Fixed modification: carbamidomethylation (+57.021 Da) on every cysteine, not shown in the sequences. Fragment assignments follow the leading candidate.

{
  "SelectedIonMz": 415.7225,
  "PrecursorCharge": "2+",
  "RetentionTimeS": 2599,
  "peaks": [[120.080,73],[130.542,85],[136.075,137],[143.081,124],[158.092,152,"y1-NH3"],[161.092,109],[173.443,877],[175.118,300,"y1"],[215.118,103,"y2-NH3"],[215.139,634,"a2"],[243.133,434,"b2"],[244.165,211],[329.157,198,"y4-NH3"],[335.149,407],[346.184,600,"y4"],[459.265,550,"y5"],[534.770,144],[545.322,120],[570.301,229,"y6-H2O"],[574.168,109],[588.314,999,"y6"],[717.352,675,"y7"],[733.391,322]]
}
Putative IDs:
* IEELGGGR, 99%
Mods: none | Precursor mass error: +1.3 ppm | Cleavages seen: 5 of 7 | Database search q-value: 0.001 | Protein's organism: Mus musculus | Precursor neutral mass: 829.430 Da | Order taken from the database: none

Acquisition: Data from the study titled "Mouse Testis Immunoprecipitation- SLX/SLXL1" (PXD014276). Origin (species): Mus musculus. Sample details: material: testis lysate; treatment: SLX/SLXL1 antibody immunoprecipitation. Proteins were cut into peptides with trypsin. Fragmentation: HCD.